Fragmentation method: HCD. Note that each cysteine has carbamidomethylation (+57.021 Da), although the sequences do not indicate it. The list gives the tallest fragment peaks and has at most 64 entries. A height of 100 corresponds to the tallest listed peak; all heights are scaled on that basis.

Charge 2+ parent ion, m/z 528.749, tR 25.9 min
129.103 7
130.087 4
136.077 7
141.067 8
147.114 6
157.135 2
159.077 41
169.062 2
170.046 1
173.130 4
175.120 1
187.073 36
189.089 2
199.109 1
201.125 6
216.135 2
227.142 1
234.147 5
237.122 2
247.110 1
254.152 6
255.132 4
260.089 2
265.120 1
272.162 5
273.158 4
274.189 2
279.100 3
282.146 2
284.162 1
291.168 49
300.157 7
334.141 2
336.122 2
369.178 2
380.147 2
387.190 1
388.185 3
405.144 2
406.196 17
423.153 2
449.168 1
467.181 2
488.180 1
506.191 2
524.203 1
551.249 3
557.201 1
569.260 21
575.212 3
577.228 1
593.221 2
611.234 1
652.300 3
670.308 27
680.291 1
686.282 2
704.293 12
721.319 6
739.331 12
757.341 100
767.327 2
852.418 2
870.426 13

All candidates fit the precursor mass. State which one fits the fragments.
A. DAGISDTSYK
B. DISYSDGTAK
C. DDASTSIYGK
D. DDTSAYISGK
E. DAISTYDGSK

The peptide is DAISTYDGSK (E). b and y ions matched in the spectrum: 3 for A, 1 for B, 2 for C, 3 for D and 11 for E.

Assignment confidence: 99%
Ion assignments: {"y7": 757.341, "y3": 291.168, "a2": 159.077, "b2": 187.073, "y6": 670.308, "y5": 569.260, "y4": 406.196, "y8": 870.426, "y7-H2O": 739.331, "y1-H2O": 129.103, "b3": 300.157, "imm(Y)": 136.077, "internal-IS": 201.125, "y1": 147.114, "y2": 234.147, "a3": 272.162, "y3-H2O": 273.158, "internal-IS-CO": 173.130, "y1-NH3": 130.087, "y5-H2O": 551.249, "internal-YD": 279.100, "y4-H2O": 388.185, "y6-H2O": 652.300, "y2-H2O": 216.135, "b3-H2O": 282.146, "internal-YDG": 336.122, "b4-H2O": 369.178, "y8-H2O": 852.418, "internal-YDGS": 423.153, "internal-ST": 189.089, "internal-STYD": 467.181, "internal-TYD": 380.147, "b2-H2O": 169.062, "internal-DGS": 260.089, "b4": 387.190, "internal-TY-H2O": 247.110, "internal-TY": 265.120}